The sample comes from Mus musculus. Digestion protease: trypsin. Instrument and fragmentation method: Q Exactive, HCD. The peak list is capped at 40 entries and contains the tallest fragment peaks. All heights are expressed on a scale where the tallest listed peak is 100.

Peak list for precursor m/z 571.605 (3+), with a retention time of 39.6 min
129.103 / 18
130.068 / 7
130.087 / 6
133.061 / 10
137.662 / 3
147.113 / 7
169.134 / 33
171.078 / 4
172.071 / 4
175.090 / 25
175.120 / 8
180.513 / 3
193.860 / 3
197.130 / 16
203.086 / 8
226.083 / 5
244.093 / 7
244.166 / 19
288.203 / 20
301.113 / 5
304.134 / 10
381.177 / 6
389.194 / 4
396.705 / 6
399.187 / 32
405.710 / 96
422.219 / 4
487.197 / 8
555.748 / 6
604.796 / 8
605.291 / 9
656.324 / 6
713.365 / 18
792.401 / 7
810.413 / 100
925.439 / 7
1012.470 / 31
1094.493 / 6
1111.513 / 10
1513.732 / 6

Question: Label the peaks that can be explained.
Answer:
m/z 147.11: y1+ +K
m/z 713.37: y7+
m/z 810.41: y8+ +P
m/z 405.71: y8++
m/z 925.44: y9+ +D
m/z 1012.47: y10+ +S
m/z 604.80: y12++ +PV
m/z 203.09: b2+ +MA
m/z 304.13: b3+ +T
m/z 129.10: y1-H2O+
m/z 130.09: y1-NH3+
m/z 792.40: y8-H2O+
m/z 396.71: y8-H2O++
m/z 487.20: b5-H2O+
m/z 175.09: a2+
m/z 169.13: PV-CO internal
m/z 197.13: PV internal
m/z 389.19: PGPH internal
m/z 399.19: PVSD internal

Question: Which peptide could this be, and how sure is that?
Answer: MATSNPVSDPGPHTSSK
Certainty: almost certain

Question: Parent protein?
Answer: FXYD domain-containing ion transport regulator 5 (Fxyd5, P97808), residues 83 to 99.

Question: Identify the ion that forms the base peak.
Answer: The m/z 810.413 peak is y8+, meaning the last 8 residues (PGPHTSSK), charge 1+.

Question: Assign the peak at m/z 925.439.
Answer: That peak, m/z 925.439, is y9+: the last 9 residues (DPGPHTSSK), charge 1+.